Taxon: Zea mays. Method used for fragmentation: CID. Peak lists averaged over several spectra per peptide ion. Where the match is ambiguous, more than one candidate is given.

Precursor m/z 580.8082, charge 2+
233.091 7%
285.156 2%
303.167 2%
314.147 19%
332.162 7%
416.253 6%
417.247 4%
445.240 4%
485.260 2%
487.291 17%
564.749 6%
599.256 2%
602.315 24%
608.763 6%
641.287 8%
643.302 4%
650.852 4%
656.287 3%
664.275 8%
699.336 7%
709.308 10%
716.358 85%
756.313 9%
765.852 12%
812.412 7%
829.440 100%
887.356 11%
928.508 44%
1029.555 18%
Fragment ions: 416.25 is y3 +LQR, 487.29 is y4 +A, 602.32 is y5 +D, 716.36 is y6 +N, 829.44 is y7 +L, 928.51 is y8 +V, 1029.56 is y9 +T, 233.09 is b2 +MT, 332.16 is b3 +V, 445.24 is b4 +L, 699.34 is y6-NH3, 812.41 is y7-NH3, 314.15 is b3-H2O, 417.25 is a4
Candidate: MTVLNDALQR
Chance of being right: 99%
Formula: C48H85N15O16S | Monoisotopic mass: 1159.6019 Da | Explained intensity: 79% | Cleavages seen: 7 of 9 | Order not shown by the fragments: L8-R10